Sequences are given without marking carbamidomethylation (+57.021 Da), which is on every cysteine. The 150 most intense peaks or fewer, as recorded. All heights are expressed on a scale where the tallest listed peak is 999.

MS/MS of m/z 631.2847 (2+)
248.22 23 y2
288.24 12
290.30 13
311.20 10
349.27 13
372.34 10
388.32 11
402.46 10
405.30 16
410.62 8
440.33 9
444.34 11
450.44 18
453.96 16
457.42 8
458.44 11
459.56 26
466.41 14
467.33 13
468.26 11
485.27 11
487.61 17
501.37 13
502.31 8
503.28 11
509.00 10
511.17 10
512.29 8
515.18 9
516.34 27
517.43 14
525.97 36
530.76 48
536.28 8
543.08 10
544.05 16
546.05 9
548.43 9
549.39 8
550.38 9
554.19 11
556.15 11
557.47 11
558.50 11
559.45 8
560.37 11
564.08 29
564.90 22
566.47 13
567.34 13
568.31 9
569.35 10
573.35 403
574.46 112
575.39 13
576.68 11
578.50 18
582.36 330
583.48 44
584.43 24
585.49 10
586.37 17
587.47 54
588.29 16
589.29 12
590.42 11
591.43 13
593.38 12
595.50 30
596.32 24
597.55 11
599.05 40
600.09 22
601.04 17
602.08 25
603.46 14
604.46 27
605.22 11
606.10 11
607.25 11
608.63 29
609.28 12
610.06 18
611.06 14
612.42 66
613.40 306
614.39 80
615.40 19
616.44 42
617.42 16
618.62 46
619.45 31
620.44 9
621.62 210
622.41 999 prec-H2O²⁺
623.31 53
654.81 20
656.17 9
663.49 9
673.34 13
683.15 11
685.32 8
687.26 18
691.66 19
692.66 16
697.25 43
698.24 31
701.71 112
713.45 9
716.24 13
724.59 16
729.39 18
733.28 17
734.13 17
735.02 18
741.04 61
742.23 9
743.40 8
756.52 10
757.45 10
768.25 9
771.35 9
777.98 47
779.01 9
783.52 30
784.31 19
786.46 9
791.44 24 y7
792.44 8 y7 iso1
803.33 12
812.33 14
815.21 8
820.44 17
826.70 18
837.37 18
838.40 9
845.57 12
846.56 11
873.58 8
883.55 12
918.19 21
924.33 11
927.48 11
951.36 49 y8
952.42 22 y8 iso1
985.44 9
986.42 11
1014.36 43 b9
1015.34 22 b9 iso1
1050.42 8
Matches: {"NPVCGFHSDTK": "99%"}
Mods: only the fixed ones
Elemental formula: C53H80N16O18S
Precursor mass error: -0.7 ppm
Intensity explained: 24%
Backbone bonds with an ion: 3 of 10
Order not shown by the fragments: N1-V3, G5-D9, T10-K11

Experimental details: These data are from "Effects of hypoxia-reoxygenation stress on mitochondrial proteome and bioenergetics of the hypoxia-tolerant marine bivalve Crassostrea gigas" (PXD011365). The sample was taken from Magallana gigas. Experimental condition: material: gill mitochondria; extract: phosphoprotein-enriched mitochondrial proteins. Enzyme: trypsin. Fragments were measured at unit resolution, so match them within 0.5 m/z.